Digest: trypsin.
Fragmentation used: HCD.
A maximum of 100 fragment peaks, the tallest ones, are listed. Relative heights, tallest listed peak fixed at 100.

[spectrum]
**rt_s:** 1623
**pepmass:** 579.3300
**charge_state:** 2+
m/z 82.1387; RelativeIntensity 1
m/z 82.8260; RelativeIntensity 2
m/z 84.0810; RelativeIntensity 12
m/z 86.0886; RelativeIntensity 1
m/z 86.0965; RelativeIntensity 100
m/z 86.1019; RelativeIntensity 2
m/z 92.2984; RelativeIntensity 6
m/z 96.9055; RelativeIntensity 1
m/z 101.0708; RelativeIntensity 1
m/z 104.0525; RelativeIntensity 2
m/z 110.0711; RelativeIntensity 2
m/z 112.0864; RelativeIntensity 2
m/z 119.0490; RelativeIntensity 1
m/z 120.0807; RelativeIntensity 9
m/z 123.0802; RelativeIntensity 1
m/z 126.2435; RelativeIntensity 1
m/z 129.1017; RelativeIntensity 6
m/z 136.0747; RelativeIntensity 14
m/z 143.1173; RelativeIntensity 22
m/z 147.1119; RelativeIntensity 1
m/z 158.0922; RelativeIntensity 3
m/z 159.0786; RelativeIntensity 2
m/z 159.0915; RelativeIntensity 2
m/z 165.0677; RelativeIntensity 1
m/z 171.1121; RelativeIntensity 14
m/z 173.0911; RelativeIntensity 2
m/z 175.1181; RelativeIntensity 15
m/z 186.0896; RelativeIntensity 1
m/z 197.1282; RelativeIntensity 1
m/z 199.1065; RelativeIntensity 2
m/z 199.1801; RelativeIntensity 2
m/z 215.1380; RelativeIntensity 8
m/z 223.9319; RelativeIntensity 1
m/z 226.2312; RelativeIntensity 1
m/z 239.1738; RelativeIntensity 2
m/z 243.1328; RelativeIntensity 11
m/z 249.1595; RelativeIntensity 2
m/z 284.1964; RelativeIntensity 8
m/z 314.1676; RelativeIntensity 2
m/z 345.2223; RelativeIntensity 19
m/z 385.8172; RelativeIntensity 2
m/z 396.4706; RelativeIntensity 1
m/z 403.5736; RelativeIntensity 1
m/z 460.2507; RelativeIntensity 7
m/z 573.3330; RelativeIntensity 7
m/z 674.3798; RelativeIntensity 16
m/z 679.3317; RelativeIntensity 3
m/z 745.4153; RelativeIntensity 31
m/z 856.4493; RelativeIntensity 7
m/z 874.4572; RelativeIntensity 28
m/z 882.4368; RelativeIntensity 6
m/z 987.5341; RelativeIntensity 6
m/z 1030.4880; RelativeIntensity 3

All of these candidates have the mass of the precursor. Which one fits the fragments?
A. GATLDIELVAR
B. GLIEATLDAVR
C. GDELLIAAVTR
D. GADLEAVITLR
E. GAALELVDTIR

Answer: B, GLIEATLDAVR.

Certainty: 0.99
Ions assigned: 86.0965 imm. L/I | 112.0864 imm. R-NH3 | 143.1173 a2 | 158.0922 y1-NH3 | 171.1121 b2 | 173.0911 int. AT | 175.1181 y1 | 197.1282 int. TL-H2O | 215.1380 int. TL | 243.1328 int. IE | 284.1964 b3 | 314.1676 int. IEA | 345.2223 y3 | 460.2507 y4 | 573.3330 y5 | 674.3798 y6 | 745.4153 y7 | 856.4493 y8-H2O | 874.4572 y8 | 987.5341 y9